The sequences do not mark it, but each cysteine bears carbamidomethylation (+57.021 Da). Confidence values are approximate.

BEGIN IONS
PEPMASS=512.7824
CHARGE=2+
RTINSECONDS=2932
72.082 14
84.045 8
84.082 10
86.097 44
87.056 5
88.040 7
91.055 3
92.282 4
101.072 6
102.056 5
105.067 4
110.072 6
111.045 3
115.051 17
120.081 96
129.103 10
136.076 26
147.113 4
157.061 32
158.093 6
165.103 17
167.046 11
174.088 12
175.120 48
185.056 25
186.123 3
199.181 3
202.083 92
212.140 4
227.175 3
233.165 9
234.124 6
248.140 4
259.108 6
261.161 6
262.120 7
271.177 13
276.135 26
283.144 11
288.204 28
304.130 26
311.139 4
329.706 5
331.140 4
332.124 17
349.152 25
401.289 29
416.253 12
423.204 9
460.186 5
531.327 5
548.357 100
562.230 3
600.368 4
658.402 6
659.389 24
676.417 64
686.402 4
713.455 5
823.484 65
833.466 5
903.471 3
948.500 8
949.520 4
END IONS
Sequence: SNFQFILR
Certainty: very strong
Other contenders: none close
Modifications: none
Precursor mass error: +0.1 ppm
Explained intensity: 73%
From protein: Uncharacterized protein (FUG_LOCUS507896, A0A2H3FLD1)
Residues: 9-16
Organism: Gibberella zeae
Peak labels:
  84.05 Q-NH3 immonium
  86.10 L/I immonium
  87.06 N immonium
  101.07 Q immonium
  120.08 F immonium
  158.09 y1-NH3
  174.09 a2
  175.12 y1
  185.06 b2-NH3
  199.18 internal-IL-CO
  202.08 b2
  227.18 internal-IL
  233.17 internal-FI-CO
  234.12 internal-NF-CO
  248.14 internal-FQ-CO
  261.16 internal-FI
  262.12 internal-NF
  271.18 y2-NH3
  276.14 internal-FQ
  288.20 y2
  331.14 b3-H2O
  332.12 b3-NH3
  349.15 b3
  401.29 y3
  423.20 internal-FQF
  460.19 b4-NH3
  531.33 y4-NH3
  548.36 y4
  659.39 y5-NH3
  676.42 y5
  823.48 y6

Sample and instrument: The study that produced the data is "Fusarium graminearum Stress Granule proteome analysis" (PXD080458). Sample origin: Fusarium graminearum. Experimental condition: extract: stress granule-enriched fraction. Proteins were digested with trypsin. Instrument for these spectra: Q Exactive.